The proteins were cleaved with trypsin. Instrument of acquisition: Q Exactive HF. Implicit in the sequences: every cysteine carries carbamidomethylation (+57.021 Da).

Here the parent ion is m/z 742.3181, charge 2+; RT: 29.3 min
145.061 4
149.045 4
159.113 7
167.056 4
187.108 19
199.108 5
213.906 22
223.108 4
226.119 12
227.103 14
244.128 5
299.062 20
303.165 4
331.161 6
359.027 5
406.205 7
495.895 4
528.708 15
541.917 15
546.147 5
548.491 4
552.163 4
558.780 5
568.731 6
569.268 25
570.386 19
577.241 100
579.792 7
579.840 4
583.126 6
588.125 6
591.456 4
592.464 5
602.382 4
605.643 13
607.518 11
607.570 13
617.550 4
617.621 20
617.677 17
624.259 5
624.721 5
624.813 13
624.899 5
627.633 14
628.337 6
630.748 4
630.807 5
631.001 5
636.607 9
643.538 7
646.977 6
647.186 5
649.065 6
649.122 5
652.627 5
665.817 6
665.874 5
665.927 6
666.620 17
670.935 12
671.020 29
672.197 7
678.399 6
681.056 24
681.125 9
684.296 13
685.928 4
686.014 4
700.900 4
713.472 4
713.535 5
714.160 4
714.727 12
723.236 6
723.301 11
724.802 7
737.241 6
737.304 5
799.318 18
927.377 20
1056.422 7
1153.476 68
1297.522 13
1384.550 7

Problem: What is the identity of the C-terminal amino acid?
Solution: Arginine, written R.

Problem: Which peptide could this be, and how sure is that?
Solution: VSGSPEQDDYSSGR
Confidence in the match: very high

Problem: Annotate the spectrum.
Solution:
406.21: y4
569.27: y5
684.30: y6
799.32: y7
927.38: y8
1056.42: y9
528.71: y9(2+)
1153.48: y10
577.24: y10(2+)
1297.52: y12
1384.55: y13
187.11: b2
244.13: b3
331.16: b4
568.73: y10-17(2+)
226.12: b3-18
159.11: a2
303.17: a4

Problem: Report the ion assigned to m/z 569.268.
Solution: At m/z 569.268 the ion is y5, which denotes the last 5 residues (YSSGR), charge 1+.

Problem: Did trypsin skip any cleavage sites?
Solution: Missed cleavages: none.